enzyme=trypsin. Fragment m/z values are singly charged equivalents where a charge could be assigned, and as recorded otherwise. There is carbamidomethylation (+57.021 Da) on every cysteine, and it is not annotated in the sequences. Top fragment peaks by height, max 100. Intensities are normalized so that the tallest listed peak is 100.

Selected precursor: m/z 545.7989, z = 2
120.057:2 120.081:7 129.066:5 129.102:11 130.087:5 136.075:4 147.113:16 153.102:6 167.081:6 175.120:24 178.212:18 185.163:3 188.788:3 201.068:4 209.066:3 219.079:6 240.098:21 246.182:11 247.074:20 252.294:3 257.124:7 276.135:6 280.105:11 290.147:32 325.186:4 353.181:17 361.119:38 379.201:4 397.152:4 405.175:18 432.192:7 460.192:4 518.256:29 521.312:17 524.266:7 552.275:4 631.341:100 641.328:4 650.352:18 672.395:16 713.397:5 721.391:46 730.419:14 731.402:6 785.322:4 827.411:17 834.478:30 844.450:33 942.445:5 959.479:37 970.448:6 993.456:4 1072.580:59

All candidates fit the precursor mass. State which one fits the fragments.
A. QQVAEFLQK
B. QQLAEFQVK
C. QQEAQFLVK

Which one? B, QQLAEFQVK. The matched b and y ions number 3 for A, 7 for B and 4 for C.

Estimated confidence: 99%
Assigned peaks: imm. F at 120.081; y1-H2O at 129.102; y1-NH3 at 130.087; y1 at 147.113; b2-NH3 at 240.098; y2 at 246.182; b2 at 257.124; b3-NH3 at 353.181; internal EFQ at 405.175; y4 at 521.312; b5-H2O at 552.275; y5 at 650.352; y6 at 721.391; b7-H2O at 827.411; y7 at 834.478